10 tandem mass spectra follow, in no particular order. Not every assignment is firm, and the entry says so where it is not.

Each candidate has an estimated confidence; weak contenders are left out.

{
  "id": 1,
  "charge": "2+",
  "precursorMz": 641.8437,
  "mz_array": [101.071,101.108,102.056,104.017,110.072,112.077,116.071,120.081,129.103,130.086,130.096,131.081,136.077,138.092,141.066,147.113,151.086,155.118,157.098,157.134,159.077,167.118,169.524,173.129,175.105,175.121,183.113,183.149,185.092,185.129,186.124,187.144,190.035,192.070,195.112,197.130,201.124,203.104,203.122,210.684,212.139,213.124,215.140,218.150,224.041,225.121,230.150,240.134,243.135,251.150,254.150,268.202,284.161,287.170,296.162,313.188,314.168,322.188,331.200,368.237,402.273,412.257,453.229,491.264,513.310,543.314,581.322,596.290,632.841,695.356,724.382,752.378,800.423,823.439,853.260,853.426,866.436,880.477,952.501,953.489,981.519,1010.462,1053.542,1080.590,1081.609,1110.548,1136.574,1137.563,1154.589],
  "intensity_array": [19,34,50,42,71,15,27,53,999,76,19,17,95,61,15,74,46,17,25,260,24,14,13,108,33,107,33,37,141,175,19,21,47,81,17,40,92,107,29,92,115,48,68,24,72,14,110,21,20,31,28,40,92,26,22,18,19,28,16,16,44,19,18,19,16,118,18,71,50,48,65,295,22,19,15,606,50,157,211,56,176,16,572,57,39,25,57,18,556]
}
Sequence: KTTVTGVE(+14.02)MFR
ID confidence: 90%
Intensity explained: 63% | Taxon: Bacillus subtilis
Assigned peaks:
101.11 a1
120.08 imm. F
129.10 GV-CO internal
131.08 TG-CO internal
141.07 TG-H2O internal
157.10 GV internal
159.08 TG internal
173.13 TV-CO internal
175.12 y1
183.11 TV-H2O internal
185.09 TT-H2O internal
201.12 TV internal
203.10 TT internal
212.14 b2-H2O
213.12 b2-NH3
215.14 VE(+14.02)-CO internal
230.15 b2
243.14 VE(+14.02) internal
313.19 b3-H2O
314.17 b3-NH3
322.19 y2
331.20 b3
412.26 b4-H2O
453.23 y3
513.31 b5-H2O
596.29 y4
632.84 precursor-H2O(2+)
695.36 y5
752.38 y6
853.43 y7
952.50 y8
1053.54 y9
1136.57 y10-H2O
1137.56 y10-NH3
1154.59 y10

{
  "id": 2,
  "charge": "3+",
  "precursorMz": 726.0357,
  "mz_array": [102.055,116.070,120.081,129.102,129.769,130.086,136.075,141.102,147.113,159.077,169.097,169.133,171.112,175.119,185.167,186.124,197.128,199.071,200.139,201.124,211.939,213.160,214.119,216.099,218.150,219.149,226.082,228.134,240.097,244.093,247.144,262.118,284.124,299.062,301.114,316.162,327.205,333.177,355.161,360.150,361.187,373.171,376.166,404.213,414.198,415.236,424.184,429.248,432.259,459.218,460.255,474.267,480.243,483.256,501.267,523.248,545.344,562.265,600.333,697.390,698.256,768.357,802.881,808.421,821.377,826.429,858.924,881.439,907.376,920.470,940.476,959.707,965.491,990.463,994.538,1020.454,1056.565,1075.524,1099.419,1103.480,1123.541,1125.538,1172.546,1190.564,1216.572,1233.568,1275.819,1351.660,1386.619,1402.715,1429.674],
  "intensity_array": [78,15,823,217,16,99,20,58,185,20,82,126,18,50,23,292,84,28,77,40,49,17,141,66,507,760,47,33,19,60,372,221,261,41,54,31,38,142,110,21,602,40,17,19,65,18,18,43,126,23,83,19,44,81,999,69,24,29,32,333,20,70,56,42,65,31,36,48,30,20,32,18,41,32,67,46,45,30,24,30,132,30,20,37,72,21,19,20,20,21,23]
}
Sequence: VFNVLGENIDLNEPVPADAK, carrying a sodium ion in place of a proton (+21.982 Da) at an undetermined site
ID confidence: 90%
Taxon: Bacillus subtilis
Assigned peaks:
102.06 imm. E
120.08 imm. F
129.10 y1-H2O
130.09 y1-NH3
141.10 PA-CO internal
147.11 y1
169.10 PA internal
169.13 PV-CO internal
171.11 LG internal
185.17 VL-CO internal
186.12 NV-CO internal
197.13 PV internal
200.14 y2-H2O
201.12 y2-NH3
213.16 VL internal
214.12 NV internal
216.10 EN-CO internal
218.15 y2
219.15 a2
226.08 EN-H2O internal
228.13 NI internal
244.09 EN internal
247.14 b2
262.12 FN internal
284.12 PAD internal
301.11 GEN internal
327.21 NVL internal
333.18 y3
355.16 PADA internal
361.19 b3
404.21 y4
414.20 LGEN internal
432.26 a4
460.26 b4
480.24 PVPAD internal
483.26 y5-H2O
501.27 y5
600.33 y6
697.39 y7
808.42 y8-H2O
826.43 y8
858.92 y16(2+)
940.48 y9
1123.54 b10
1172.55 y11-H2O
1190.56 y11

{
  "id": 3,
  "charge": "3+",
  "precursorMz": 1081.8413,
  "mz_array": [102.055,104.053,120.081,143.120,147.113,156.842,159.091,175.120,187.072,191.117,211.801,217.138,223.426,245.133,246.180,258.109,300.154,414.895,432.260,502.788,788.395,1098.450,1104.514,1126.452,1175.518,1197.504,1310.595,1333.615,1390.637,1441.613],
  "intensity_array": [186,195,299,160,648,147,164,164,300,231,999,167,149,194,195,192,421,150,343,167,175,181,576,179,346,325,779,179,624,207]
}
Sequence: AFNEDPDTHAVIMIGEIGGTAE(+14.02)EEAAEWVK
ID confidence: 10%
Close rivals: AFNEDPDTHAVIMIGEIGGTAEE(+14.02)EAAEWVK (prob. 10%); AFNEDPDTHAVIMIGEIGGTAEEE(+14.02)AAEWVK (prob. 10%); AFNEDPDTHAVIMIGEIGGTAEEEAAE(+14.02)WVK (prob. 10%)
Assigned peaks under the best match:
102.06 imm. E
104.05 imm. M
120.08 imm. F
147.11 y1
159.09 imm. W
187.07 GE internal
191.12 a2
245.13 IM internal
246.18 y2
300.15 IGE internal
432.26 y3
1098.45 b10
1104.51 y9
1197.50 b11
1310.60 b12
1333.62 y12
1390.64 y13
1441.61 b13

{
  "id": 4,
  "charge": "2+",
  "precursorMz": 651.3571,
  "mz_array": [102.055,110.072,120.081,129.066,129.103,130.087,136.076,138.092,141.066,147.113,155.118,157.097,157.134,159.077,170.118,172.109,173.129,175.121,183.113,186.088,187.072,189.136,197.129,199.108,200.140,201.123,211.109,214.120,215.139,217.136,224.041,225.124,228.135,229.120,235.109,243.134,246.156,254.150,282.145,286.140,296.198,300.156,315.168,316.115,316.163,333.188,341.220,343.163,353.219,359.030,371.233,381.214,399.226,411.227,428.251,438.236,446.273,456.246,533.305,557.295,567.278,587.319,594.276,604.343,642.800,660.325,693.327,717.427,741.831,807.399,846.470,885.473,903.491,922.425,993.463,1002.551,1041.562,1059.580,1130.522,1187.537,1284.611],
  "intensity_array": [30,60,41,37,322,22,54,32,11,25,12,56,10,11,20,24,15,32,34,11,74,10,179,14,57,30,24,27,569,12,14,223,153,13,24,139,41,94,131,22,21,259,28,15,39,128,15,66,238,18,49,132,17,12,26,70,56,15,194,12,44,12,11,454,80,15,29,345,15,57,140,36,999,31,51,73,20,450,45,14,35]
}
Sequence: EIGVGEIASISGR(+14.02)
ID confidence: 90%
Intensity explained: 76% | Taxon: Bacillus subtilis
Assigned peaks:
102.06 a1
129.10 GV-CO internal
141.07 AS-H2O internal
157.10 GV internal
159.08 AS internal
172.11 y1-NH3
173.13 SI-CO internal
183.11 SI-H2O internal
187.07 GE internal
189.14 y1
201.12 SI internal
214.12 GVG internal
215.14 a2
225.12 b2-H2O
243.13 b2
246.16 y2
282.15 b3-H2O
286.14 VGE internal
300.16 b3
316.16 y3-NH3
333.19 y3
343.16 GVGE internal
371.23 a4
381.21 b4-H2O
399.23 b4
428.25 a5
438.24 b5-H2O
446.27 y4
456.25 b5
533.31 y5
567.28 b6-H2O
587.32 y6-NH3
604.34 y6
717.43 y7
846.47 y8
885.47 y9-H2O
903.49 y9
1002.55 y10
1041.56 y11-H2O
1059.58 y11

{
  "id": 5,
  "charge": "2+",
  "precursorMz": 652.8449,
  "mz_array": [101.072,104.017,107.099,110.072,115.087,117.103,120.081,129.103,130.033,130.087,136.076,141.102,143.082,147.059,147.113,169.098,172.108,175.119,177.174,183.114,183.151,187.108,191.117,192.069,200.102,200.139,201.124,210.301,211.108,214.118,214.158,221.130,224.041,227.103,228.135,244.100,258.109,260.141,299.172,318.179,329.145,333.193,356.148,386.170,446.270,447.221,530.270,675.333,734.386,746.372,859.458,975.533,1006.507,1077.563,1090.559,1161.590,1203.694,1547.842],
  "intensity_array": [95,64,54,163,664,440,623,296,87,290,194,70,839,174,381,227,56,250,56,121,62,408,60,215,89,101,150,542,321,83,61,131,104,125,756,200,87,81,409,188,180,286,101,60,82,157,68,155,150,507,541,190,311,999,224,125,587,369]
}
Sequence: VQAFLALDEE(+14.02)R
ID confidence: 85%
Close rivals: VQAFLALDE(+14.02)ER (prob. 5%)
Intensity explained: 35% | Taxon: Bacillus subtilis
Assigned peaks under the best match:
101.07 imm. Q
120.08 imm. F
175.12 y1
200.14 a2
211.11 b2-NH3
228.14 b2
299.17 b3
318.18 y2
447.22 y3
675.33 y5
746.37 y6
859.46 y7
1077.56 y9

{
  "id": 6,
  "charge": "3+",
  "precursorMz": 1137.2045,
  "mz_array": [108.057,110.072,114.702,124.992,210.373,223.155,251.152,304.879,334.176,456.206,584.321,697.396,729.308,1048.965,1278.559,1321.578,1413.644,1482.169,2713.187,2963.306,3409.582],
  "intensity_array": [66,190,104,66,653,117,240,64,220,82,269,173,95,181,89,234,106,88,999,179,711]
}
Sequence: YLGIHIASPVFDGAREEDVW(+31.99)ETLEEAGMSR
ID confidence: 25%
Close rivals: YLGIHIASPVFDGAREEDVWETLEEAGM(+31.99)SR (prob. 5%)
Assigned peaks under the best match:
110.07 imm. H
334.18 b3
584.32 b5
697.40 b6
1048.97 y18(2+)
1321.58 y23(2+)
1413.64 y25(2+)
1482.17 y26(2+)
2713.19 y24
2963.31 y26
3409.58 precursor

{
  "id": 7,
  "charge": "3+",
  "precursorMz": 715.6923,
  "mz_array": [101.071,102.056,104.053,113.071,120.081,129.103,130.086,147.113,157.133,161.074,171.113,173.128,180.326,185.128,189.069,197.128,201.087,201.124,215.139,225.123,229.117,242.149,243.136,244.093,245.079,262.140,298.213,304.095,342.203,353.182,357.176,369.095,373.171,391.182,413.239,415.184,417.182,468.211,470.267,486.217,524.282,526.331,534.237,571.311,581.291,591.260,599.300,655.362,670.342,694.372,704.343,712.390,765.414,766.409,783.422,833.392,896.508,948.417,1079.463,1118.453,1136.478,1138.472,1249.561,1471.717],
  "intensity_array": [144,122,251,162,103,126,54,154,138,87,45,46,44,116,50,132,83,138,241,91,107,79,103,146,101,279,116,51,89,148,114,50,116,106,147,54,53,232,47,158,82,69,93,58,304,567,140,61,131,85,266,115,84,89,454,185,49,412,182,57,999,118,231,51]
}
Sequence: ELQDIIAILGMDELGE(+14.02)EDK
ID confidence: 90%
Intensity explained: 88% | Taxon: Bacillus subtilis
Assigned peaks:
101.07 imm. Q
102.06 a1
104.05 imm. M
129.10 y1-H2O
130.09 y1-NH3
147.11 y1
157.13 IA-CO internal
161.07 GM-CO internal
171.11 LG internal
185.13 IA internal
189.07 GM internal
201.09 GE(+14.02) internal
201.12 DI-CO internal
215.14 a2
225.12 b2-H2O
229.12 DI internal
242.15 LQ internal
243.14 b2
244.09 QD internal
245.08 DE internal
262.14 y2
298.21 IIA internal
304.10 GMD internal
342.20 DII internal
353.18 b3-H2O
357.18 LQD internal
373.17 y3-H2O
391.18 y3
413.24 DIIA internal
415.18 DELG internal
417.18 LGMD internal
468.21 b4-H2O
486.22 b4
534.24 y4
571.31 a5
581.29 b5-H2O
591.26 y5
599.30 b5
694.37 b6-H2O
704.34 y6
712.39 b6
765.41 b7-H2O
766.41 b7-NH3
783.42 b7
833.39 y7
896.51 b8
948.42 y8
1079.46 y9
1118.45 y10-H2O
1136.48 y10
1249.56 y11

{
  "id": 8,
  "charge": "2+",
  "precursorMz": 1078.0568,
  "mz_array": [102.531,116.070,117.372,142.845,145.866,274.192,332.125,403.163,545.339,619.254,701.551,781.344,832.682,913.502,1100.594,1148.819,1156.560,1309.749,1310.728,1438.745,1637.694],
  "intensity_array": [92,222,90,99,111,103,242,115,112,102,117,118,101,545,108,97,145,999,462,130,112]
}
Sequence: GME(+14.02)AVDTGAPISVPVGDVTLGR
ID confidence: 40%
Assigned peaks:
332.13 b3
403.16 b4
545.34 y5
913.50 y9
1309.75 y13
1438.75 b15

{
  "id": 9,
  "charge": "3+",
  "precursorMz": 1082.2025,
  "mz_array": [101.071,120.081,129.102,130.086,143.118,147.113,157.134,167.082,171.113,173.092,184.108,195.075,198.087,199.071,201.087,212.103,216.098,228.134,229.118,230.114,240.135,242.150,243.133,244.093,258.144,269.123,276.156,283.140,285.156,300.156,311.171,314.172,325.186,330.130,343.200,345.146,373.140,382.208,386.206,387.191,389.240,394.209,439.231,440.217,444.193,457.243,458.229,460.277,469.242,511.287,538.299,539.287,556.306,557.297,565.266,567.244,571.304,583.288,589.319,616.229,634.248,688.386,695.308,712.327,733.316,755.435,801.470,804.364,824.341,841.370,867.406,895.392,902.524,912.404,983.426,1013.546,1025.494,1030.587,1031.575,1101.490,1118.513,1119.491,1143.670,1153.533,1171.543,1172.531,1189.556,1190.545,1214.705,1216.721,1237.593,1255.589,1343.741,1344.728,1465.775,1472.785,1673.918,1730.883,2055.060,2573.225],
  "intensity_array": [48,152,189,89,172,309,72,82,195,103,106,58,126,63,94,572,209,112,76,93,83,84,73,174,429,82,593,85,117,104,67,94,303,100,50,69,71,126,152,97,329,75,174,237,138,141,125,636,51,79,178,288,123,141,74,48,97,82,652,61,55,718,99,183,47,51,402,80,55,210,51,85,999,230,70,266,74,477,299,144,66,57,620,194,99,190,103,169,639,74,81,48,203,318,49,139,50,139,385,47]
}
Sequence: GLNTAVGDEGGFAPNLGSNEEALQTIVEAIEK via the M+1 peak
ID confidence: 60%
Close rivals: GLNTAVGDEGGFAPN(+0.98)LGSNEEALQTIVEAIEK (prob. 25%)
Assigned peaks under the best match:
101.07 imm. Q
120.08 imm. F
129.10 y1-H2O
130.09 y1-NH3
143.12 a2
147.11 y1
171.11 b2
173.09 TA internal
184.11 PN-CO internal
198.09 NT-H2O internal
201.09 EA internal
212.10 PN internal
216.10 NT internal
228.13 LN internal
229.12 VE internal
230.11 QT internal
242.15 LQ internal
243.13 IE internal
244.09 NE internal
258.14 y2-H2O
276.16 y2
283.14 APN internal
285.16 b3
300.16 VEA internal
314.17 EAL internal
325.19 PNL internal
330.13 EEA internal
343.20 LQT internal
382.21 PNLG internal
386.21 b4
389.24 y3
439.23 b5-H2O
440.22 b5-NH3
457.24 b5
460.28 y4
469.24 PNLGS internal
538.30 b6-H2O
539.29 b6-NH3
556.31 b6
571.30 y5-H2O
583.29 PNLGSN internal
589.32 y5
688.39 y6
801.47 y7
902.52 y8
1013.55 y9-NH3
1030.59 y9
1101.49 b12-NH3
1118.51 b12
1143.67 y10
1171.54 b13-H2O
1172.53 b13-NH3
1189.56 b13
1214.71 y11
1343.74 y12
1472.79 y13
1730.88 y16
2055.06 y19

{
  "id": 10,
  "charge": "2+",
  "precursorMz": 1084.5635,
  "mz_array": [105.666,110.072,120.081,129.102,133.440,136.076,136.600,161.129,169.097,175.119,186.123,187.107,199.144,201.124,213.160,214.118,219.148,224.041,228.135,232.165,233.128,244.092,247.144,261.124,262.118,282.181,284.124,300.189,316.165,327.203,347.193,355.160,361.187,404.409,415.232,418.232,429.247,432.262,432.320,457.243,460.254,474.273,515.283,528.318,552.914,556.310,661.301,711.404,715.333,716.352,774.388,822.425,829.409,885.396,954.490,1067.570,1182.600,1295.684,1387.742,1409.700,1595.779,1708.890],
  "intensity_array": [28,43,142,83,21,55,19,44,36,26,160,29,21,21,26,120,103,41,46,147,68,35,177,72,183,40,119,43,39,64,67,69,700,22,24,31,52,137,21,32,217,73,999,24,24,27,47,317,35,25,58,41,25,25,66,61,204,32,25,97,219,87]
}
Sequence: unassigned

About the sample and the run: The sample was sourced from Bacillus subtilis subsp. subtilis str. 168. The study maps protein–protein interactions in Bacillus subtilis by combining in-cell crosslinking MS, co-fractionation MS and AlphaFold-Multimer structure prediction. In this co-fractionation dataset, lysates of cells crosslinked in vivo with DSSO and of untreated cells (three replicates each) were separated by size exclusion chromatography and fractions analysed by label-free LC-MS/MS to compare co-elution profiles. Digestion: trypsin. Instrument = Q Exactive.